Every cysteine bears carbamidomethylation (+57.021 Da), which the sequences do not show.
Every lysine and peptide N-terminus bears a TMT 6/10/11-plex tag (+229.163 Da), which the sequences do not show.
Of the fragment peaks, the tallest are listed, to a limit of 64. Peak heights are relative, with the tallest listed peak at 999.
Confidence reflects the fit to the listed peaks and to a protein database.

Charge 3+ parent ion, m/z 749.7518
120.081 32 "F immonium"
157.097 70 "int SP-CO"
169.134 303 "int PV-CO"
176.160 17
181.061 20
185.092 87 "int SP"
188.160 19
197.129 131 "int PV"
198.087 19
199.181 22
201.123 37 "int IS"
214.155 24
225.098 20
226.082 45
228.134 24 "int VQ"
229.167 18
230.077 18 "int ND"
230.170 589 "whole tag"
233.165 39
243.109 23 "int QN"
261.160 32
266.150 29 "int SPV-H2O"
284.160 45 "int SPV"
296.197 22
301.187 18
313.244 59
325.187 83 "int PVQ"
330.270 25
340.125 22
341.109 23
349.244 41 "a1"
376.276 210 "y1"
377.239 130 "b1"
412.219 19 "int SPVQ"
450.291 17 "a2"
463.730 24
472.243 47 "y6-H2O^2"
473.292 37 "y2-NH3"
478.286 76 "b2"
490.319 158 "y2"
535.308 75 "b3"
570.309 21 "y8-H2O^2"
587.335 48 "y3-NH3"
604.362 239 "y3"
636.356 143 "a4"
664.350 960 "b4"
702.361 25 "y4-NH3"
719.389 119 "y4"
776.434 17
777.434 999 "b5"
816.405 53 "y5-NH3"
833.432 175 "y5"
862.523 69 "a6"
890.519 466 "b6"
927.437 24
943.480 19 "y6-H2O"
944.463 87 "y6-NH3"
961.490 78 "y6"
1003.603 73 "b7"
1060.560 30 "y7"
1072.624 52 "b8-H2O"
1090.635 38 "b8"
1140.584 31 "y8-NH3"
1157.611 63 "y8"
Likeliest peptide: FTGELIISPVQNDNNK
Certainty: very strong, 99%
Other contenders: none found
Modified residues: only the fixed ones | Calculated mass: 2246.2312 Da | Precursor mass error: +1.0 ppm | Intensity explained: 92% | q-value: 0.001 | Protein's organism: Plasmodium falciparum | Residues the ladder does not order: none

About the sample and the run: Organism: Plasmodium falciparum. Experimental condition: run type: fraction series; material: live cells; treatment: SC83288 dose series and vehicle (DMSO); thermal challenge temperature: 37 °C; TMT channels: 10-point SC83288 concentration range and DMSO; fraction: 8. Protease used: trypsin. The instrument was Q Exactive, and the fragmentation method was HCD.